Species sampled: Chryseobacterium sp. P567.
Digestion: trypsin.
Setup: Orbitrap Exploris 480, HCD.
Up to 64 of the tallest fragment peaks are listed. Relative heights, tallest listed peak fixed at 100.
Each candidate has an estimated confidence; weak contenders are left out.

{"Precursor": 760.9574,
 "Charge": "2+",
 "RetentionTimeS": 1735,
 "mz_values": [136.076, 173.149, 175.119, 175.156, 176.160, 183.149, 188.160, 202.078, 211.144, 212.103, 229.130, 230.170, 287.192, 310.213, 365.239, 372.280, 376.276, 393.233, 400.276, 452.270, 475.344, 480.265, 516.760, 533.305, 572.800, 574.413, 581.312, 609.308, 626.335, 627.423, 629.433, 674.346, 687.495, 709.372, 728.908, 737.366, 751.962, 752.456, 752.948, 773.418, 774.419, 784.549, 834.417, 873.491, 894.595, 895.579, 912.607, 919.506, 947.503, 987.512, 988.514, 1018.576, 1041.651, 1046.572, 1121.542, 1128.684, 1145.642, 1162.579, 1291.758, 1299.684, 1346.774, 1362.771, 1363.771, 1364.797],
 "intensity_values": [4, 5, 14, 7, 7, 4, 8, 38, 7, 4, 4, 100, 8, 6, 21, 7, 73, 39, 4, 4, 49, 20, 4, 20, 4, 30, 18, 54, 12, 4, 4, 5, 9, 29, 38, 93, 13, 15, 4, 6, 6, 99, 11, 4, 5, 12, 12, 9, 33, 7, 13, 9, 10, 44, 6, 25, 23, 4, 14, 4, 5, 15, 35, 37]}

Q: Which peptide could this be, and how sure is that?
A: (+229.16)-YSEQPLVVK(+229.16) (confident)

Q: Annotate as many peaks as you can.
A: 230.170 -> intact tag | 784.549 -> y5 | 737.366 -> b4 | 376.276 -> y1 | 609.308 -> b3 | 475.344 -> y2 | 1046.572 -> b7 | 393.233 -> b1 | 947.503 -> b6 | 574.413 -> y3 | 709.372 -> a4 | 1128.684 -> y8 | 1145.642 -> b8 | 365.239 -> a1 | 480.265 -> b2 | 581.312 -> a3 | 895.579 -> y6-NH3 | 912.607 -> y6 | 834.417 -> b5 | 1041.651 -> y7 | 1018.576 -> a7 | 919.506 -> a6 | 687.495 -> y4 | 211.144 -> int(PL) | 310.213 -> int(PLV) | 452.270 -> a2 | 183.149 -> int(PL-CO) | 136.076 -> imm Y